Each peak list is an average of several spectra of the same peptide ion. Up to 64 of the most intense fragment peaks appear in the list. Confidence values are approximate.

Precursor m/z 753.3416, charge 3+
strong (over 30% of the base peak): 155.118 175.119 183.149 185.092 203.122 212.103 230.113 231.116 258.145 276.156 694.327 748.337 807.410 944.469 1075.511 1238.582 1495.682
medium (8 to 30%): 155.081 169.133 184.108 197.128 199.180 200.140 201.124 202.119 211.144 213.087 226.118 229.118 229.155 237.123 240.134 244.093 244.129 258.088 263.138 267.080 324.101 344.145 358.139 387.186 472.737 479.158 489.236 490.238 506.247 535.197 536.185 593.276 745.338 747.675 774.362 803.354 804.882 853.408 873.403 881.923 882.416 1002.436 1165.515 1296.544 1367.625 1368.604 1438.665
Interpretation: QTYCGPIGAEYMHITSTEEK, 0.99
Modifications: none; Elemental formula: C97H148N24O34S2; Protein: 2-oxoglutarate dehydrogenase E1 component (sucA, P0AFG3); Residues whose order the peaks leave open: Q1-T2, Y3-C4, T17-E18, E19-K20
Identified fragments: {"y2": 276.156, "y4": 506.247, "y5": 593.276, "y6": 694.327, "y7": 807.410, "y8": 944.469, "y8^2": 472.737, "y9": 1075.511, "y10": 1238.582, "y11": 1367.625, "y12": 1438.665, "y13": 1495.682, "y13^2": 748.337, "y14^2": 804.882, "y15^2": 853.408, "y16^2": 881.923, "b2": 230.113, "y2-H2O": 258.145, "y3-H2O": 387.186, "b2-H2O": 212.103, "b2-NH3": 213.087, "b4-NH3": 479.158, "b5-H2O": 535.197, "b5-NH3": 536.185, "b7-H2O": 745.338, "b9-H2O": 873.403, "b10-H2O": 1002.436, "b11-H2O": 1165.515, "b12-H2O": 1296.544, "a2": 202.119, "p-NH3^3": 747.675, "GP internal": 155.081, "PI-CO internal": 183.149, "PI internal": 211.144, "CGP internal": 258.088, "YC internal": 267.080, "YCG internal": 324.101, "y16^2 M+1": 882.416}

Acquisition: Source organism: Escherichia coli. Fragmentation type: HCD.